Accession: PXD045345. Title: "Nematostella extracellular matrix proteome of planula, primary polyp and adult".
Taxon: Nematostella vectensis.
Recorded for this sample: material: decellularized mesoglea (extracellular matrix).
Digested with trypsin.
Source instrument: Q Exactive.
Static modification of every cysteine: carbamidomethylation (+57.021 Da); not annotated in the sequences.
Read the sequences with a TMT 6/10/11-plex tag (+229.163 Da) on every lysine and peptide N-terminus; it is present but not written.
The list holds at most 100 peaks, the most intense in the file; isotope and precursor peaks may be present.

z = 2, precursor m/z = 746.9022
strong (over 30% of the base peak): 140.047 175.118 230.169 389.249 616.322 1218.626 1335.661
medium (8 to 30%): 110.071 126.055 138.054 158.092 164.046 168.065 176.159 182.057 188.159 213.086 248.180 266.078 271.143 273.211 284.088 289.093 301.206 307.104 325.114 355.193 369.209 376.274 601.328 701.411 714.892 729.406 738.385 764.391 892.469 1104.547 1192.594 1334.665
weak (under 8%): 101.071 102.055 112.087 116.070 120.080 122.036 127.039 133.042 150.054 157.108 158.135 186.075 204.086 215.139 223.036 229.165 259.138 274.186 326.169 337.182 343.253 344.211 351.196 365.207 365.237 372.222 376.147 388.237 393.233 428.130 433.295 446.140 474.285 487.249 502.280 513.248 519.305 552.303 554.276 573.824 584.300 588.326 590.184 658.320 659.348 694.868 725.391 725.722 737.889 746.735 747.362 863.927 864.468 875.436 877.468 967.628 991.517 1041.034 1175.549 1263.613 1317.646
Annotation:
175.118 → y1+ +R
389.249 → y3+ +LT
601.328 → y5+ +PD
764.391 → y6+ +Y
877.468 → y7+ +I
991.517 → y8+ +N
1192.594 → y10+ +SN
301.206 → b1+ +A
388.237 → b2+ +S
502.280 → b3+ +N
616.322 → b4+ +N
729.406 → b5+ +I
892.469 → b6+ +Y
1104.547 → b8+ +PD
157.108 → y1-H2O+
158.092 → y1-NH3+
259.138 → y2-NH3+
372.222 → y3-NH3+
487.249 → y4-NH3+
584.300 → y5-NH3+
875.436 → b6-NH3+
273.211 → a1+
474.285 → a3+
588.326 → a4+
701.411 → a5+
864.468 → a6+
737.889 → precursor-H2O++
738.385 → precursor-NH3++
326.169 → int PDL
376.147 → int YPD
112.087 → R-NH3 immonium
230.169 → tag ion
Ranking:
* ASNNIYPDLTR: very strong, 99%
Formula: C62[13C]4H106N17[15N]O21 | Matched intensity: 40% | Cleavages seen: 8 of 10 | Measured neutral mass: 1491.790 Da